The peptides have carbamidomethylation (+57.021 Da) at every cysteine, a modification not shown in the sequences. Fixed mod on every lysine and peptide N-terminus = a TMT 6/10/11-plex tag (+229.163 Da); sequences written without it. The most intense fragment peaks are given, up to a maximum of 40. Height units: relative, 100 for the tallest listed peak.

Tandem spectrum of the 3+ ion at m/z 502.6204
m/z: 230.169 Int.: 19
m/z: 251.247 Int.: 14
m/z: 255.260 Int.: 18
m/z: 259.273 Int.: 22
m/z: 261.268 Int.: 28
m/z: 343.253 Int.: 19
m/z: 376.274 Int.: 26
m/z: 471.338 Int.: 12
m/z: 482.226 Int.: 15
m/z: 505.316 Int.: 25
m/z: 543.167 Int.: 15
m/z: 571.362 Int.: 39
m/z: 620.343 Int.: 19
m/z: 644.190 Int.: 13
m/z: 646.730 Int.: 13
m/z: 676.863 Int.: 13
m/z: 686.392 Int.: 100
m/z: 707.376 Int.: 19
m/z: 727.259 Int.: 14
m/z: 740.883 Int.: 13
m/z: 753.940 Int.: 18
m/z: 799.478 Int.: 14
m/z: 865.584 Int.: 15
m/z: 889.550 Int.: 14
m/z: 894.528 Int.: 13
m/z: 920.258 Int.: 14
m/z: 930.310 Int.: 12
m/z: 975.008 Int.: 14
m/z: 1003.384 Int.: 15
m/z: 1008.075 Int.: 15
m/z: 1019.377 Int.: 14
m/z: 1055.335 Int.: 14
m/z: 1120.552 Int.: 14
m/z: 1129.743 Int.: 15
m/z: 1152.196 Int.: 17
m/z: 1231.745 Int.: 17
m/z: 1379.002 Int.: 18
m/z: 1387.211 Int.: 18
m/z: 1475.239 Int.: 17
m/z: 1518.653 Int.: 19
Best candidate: IIDDLSDEK
Confidence: 0.99
Other candidates: none close
Modifications: only the fixed ones
Calculated mass: 1504.8390 Da
Precursor error: +0.2 ppm
Species: Mytilus galloprovincialis
Assignments: cleaved tag = 230.169, b1 = 343.253, y1 = 376.274, y2 = 505.316, b3 = 571.362, y3 = 620.343, b4 = 686.392, y4 = 707.376, b5 = 799.478

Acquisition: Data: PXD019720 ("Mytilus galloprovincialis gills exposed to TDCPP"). The sample originates from Mytilus galloprovincialis. Experimental condition: run type: fraction series; material: gills; mixed conditions: control, solvent control (acetone) and TDCPP 10 µg/L at 7 and 28 days; extract: high pH reversed-phase peptide fraction; fraction: fraction 1. Protease: trypsin. Measured on LTQ Orbitrap Elite.